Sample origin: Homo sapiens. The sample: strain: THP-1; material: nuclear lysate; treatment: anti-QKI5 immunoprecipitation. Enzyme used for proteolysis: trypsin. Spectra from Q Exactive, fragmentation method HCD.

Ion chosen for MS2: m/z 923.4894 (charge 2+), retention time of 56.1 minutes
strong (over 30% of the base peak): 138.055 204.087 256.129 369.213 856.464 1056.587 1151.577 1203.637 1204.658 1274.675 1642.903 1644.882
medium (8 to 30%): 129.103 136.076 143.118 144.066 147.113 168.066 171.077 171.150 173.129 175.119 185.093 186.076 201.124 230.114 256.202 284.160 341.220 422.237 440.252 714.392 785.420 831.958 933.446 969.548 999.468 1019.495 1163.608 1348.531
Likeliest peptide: SPALAFSLAATAQAAPR plus O-linked sugar of composition HexNAc1 (+203.079 Da), site not determined
Certainty: high
Observed mass: 1844.964 Da
Peaks accounted for: {"Y0": 1642.903, "ox HexNAc fragment": 138.055, "y(9)": 856.464, "b(3)": 256.129, "ox HexNAc": 204.087, "y(11)": 1056.587, "y(12)": 1203.637, "b(4)": 369.213, "y(13)": 1274.675, "y(1)": 175.119, "ox HexNAc-H2O": 186.076, "y(8)": 785.420, "y(7)": 714.392, "ox HexNAc-2H2O": 168.066, "b(5)": 440.252, "y(10)": 969.548, "b(2)": 185.093, "internal-SL-CO": 173.129, "internal-SL": 201.124, "a(4)": 341.220, "ox HexNAc fragment": 144.066, "b(5)-H2O": 422.237}